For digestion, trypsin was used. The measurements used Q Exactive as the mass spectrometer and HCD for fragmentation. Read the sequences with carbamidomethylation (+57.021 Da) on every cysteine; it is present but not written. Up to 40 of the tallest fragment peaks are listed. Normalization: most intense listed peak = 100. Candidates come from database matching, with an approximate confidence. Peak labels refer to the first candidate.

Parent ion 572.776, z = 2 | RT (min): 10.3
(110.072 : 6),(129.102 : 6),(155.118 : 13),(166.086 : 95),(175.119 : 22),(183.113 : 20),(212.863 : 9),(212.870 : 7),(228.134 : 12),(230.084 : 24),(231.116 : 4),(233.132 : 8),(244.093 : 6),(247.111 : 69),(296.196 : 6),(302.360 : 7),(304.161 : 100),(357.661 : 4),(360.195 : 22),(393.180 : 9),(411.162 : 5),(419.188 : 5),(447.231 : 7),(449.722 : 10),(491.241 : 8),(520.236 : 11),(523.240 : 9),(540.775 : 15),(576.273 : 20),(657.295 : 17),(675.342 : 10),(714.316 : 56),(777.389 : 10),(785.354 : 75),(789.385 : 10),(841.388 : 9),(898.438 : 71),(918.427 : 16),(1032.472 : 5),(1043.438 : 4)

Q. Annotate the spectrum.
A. y1 at 175.119 | y2 at 304.161 | y3 at 419.188 | y4 at 520.236 | y5 at 657.295 | y6 at 714.316 | y6++ at 357.661 | y7 at 785.354 | y7++ at 393.180 | y8 at 898.438 | y8++ at 449.722 | y9++ at 523.240 | b2 at 247.111 | b3 at 360.195 | b8 at 841.388 | y9-CH4SO++ at 491.241 | b2-CH4SO at 183.113 | b3-CH4SO at 296.196 | b8-CH4SO at 777.389 | precursor-CH4SO++ at 540.775 | internal GHTD at 411.162 | H immonium at 110.072

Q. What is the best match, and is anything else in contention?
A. VM(+15.99)IAGHTDER
Conf.: 99%

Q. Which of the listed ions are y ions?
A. y1, y2, y3, y4, y5, y6, y7, y8 and y9.